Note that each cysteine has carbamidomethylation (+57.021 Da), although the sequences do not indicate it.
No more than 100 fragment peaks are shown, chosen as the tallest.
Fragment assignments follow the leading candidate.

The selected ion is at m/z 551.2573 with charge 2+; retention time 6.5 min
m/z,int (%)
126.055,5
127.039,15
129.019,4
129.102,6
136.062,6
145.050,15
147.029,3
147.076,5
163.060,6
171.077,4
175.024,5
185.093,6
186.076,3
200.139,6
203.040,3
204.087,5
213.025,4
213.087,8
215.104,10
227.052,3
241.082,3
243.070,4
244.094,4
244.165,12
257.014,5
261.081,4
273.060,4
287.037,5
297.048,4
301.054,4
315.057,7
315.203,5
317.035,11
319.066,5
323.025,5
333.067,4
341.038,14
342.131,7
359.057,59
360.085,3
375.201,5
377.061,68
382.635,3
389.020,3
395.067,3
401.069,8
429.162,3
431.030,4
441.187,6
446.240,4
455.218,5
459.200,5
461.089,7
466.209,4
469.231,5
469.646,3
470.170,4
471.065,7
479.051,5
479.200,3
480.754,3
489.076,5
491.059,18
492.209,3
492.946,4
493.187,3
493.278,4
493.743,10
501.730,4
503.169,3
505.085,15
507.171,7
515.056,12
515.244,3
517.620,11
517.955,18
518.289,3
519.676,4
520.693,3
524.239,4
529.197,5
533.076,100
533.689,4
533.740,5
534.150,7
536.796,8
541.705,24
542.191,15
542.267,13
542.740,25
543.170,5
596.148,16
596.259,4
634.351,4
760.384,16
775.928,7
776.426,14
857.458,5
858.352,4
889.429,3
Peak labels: 244.165 (y2), 315.203 (y3), 760.384 (y7), 889.429 (y8), 493.743 (y9^2+), 213.087 (b2), 342.131 (b3), 429.162 (b4), 858.352 (b8), 129.102 (y1-H2O), 185.093 (a2), 542.740 (prec-NH3^2+)
Call: DPESEQTAPK - fairly high, 90%
Modifications: none; Calculated mass: 1100.4986 Da; Backbone bonds with an ion: 6 of 9; Neutral mass: 1100.500 Da

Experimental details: The biological material was derived from Homo sapiens. The sample: strain: A375; material: melanoma cells; genotype: wild type; extract: MHC class I immunopeptides (mild acid elution); method: Orbitrap Astral, data dependent acquisition. No protease was used to prepare these peptides. Fragmentation was done with HCD.